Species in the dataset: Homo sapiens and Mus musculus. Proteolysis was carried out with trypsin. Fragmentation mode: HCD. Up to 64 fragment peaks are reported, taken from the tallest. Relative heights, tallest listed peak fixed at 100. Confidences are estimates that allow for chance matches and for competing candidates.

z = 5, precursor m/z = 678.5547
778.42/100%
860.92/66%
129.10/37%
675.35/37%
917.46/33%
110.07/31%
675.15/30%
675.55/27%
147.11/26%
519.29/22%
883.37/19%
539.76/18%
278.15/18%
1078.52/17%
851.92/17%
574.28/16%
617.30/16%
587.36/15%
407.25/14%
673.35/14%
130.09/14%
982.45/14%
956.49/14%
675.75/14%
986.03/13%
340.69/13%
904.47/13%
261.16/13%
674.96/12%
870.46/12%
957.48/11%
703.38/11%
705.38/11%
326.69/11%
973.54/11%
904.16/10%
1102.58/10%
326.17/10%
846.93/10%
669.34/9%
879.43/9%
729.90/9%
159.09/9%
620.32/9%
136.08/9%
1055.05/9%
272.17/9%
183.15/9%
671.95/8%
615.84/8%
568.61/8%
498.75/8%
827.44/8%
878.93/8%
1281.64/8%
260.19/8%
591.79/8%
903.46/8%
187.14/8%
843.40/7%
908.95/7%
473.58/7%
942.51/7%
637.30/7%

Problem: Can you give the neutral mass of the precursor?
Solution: A neutral mass of 3387.737 Da follows from (m/z − 1.00728) × 5.

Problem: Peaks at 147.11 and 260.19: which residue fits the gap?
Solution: The distance between the peaks is 113.08, which fits the residue mass of leucine or isoleucine (L/I), 113.08.

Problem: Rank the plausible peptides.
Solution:
1) LRHLC[Carbamidomethyl]TNTWVHSTNIPIDKEEEKPVMLK [very high]

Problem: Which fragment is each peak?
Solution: {"y13(2+)": 778.42, "b14(2+)": 860.92, "y1-18": 129.10, "prec-17(5+) isotope": 675.35, "b15(2+)": 917.46, "imm H": 110.07, "prec-17(5+)": 675.15, "prec-17(5+) 2nd isotope": 675.55, "y1": 147.11, "y13(3+)": 519.29, "b14-18(2+)": 851.92, "b14(3+)": 574.28, "y5": 587.36, "b3": 407.25, "y11(2+)": 673.35, "y1-17": 130.09, "prec-17(5+) 3rd isotope": 675.75, "y17(2+)": 986.03, "b5(2+)": 340.69, "prec-18(5+)": 674.96, "b16-17(2+)": 957.48, "y18(3+)": 703.38, "y8": 973.54, "y9": 1102.58, "int PID": 326.17, "y12(2+)": 729.90, "imm W": 159.09, "y10(2+)": 615.84, "b8(2+)": 498.75, "b10": 1281.64, "y2": 260.19, "b9(2+)": 591.79, "b15-17(2+)": 908.95, "b11(3+)": 473.58, "y16(2+)": 942.51}
Another precursor seems to contribute: ALHQYTLEPSEKPFDMK/3 at m/z 678.67, with y2 278.15, y5 637.30, b7 827.44, b8 956.49, y9 1078.52